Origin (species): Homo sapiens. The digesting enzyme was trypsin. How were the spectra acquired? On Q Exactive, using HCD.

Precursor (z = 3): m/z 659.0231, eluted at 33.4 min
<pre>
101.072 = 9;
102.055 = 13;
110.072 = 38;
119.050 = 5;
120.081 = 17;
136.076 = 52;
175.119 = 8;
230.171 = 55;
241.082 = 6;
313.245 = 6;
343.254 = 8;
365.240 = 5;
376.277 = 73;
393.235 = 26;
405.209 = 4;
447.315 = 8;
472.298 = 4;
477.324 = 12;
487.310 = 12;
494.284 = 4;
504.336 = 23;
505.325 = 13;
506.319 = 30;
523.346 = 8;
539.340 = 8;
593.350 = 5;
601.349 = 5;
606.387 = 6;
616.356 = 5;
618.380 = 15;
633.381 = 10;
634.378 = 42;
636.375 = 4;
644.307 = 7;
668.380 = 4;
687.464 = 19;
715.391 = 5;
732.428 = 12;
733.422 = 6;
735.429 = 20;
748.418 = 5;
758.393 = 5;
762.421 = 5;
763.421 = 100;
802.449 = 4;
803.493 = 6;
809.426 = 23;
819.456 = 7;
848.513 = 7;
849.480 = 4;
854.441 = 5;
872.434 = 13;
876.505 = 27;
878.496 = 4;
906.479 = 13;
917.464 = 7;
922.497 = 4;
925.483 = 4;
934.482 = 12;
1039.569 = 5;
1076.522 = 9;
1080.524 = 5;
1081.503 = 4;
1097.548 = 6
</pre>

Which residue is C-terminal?
The residue is lysine (K).

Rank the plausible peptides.
[+229.1629]-YTVTDLQAGEEYK[+229.1629]
Posterior probability: 0.99
Not ruled out: none in contention

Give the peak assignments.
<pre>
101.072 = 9 imm Q;
102.055 = 13 imm E;
110.072 = 38 unknown;
119.050 = 5 unknown;
120.081 = 17 unknown;
136.076 = 52 imm Y;
175.119 = 8 unknown;
230.171 = 55 intact tag;
241.082 = 6 unknown;
313.245 = 6 unknown;
343.254 = 8 unknown;
365.240 = 5 a1;
376.277 = 73 y1;
393.235 = 26 b1;
405.209 = 4 unknown;
447.315 = 8 unknown;
472.298 = 4 unknown;
477.324 = 12 unknown;
487.310 = 12 unknown;
494.284 = 4 b2;
504.336 = 23 unknown;
505.325 = 13 unknown;
506.319 = 30 unknown;
523.346 = 8 unknown;
539.340 = 8 y2;
593.350 = 5 b3;
601.349 = 5 unknown;
606.387 = 6 unknown;
616.356 = 5 unknown;
618.380 = 15 unknown;
633.381 = 10 unknown;
634.378 = 42 unknown;
636.375 = 4 unknown;
644.307 = 7 unknown;
668.380 = 4 y3;
687.464 = 19 unknown;
715.391 = 5 unknown;
732.428 = 12 unknown;
733.422 = 6 unknown;
735.429 = 20 unknown;
748.418 = 5 unknown;
758.393 = 5 unknown;
762.421 = 5 unknown;
763.421 = 100 unknown;
802.449 = 4 unknown;
803.493 = 6 unknown;
809.426 = 23 b5;
819.456 = 7 unknown;
848.513 = 7 unknown;
849.480 = 4 unknown;
854.441 = 5 y5;
872.434 = 13 unknown;
876.505 = 27 unknown;
878.496 = 4 unknown;
906.479 = 13 unknown;
917.464 = 7 unknown;
922.497 = 4 unknown;
925.483 = 4 y6;
934.482 = 12 unknown;
1039.569 = 5 unknown;
1076.522 = 9 unknown;
1080.524 = 5 unknown;
1081.503 = 4 unknown;
1097.548 = 6 unknown
</pre>

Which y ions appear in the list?
y1, y2, y3, y5 and y6.